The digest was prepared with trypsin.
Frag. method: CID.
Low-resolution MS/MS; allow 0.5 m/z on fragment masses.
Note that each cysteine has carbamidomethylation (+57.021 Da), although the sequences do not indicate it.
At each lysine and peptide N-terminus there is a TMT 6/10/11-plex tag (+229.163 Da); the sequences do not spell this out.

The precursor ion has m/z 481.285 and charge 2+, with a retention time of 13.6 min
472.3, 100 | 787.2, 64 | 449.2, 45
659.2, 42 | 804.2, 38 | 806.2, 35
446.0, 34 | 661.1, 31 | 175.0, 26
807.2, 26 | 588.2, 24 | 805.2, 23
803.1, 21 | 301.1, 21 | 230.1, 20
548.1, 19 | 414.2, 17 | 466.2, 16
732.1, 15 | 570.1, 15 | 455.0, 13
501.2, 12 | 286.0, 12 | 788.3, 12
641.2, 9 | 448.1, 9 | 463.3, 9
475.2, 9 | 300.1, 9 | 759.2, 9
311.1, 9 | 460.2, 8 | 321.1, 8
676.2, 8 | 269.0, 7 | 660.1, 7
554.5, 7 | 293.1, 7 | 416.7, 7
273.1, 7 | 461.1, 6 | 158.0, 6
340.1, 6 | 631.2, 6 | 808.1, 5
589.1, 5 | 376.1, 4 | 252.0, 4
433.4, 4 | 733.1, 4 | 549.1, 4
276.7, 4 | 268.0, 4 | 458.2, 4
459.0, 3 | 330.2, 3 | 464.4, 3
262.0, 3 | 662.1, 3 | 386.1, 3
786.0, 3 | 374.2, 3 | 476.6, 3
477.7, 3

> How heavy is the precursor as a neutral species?
Computed: 960.555 Da. Method: (m/z − 1.00728) × 2.

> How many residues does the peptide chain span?
Length: 7 residues.

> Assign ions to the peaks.
472.3 is parent-H2O++ | 787.2 is b6 | 659.2 is b5 | 661.1 is y6 | 175.0 is y1 | 588.2 is b4 | 301.1 is b1 | 548.1 is y5 | 414.2 is b2 | 570.1 is b4-H2O | 501.2 is b3 | 286.0 is y2-NH3 | 788.3 is b6 13C | 641.2 is b5-H2O | 660.1 is b5 13C | 273.1 is a1 | 158.0 is y1-NH3 | 631.2 is a5 | 589.1 is b4 13C | 549.1 is y5 13C | 662.1 is y6 13C | 386.1 is a2 | 374.2 is y3

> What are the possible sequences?
ALSSAQR 0.99

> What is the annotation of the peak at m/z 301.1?
The peak at m/z 301.1 belongs to b1, i.e. the first residue (A), charge 1+.

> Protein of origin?
GB1/RHD3-type G domain-containing protein (Atl2, Q8BYP9), residues 395 to 401.

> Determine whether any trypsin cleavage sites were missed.
None.

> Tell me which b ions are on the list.
b1, b2, b3, b4, b5 and b6.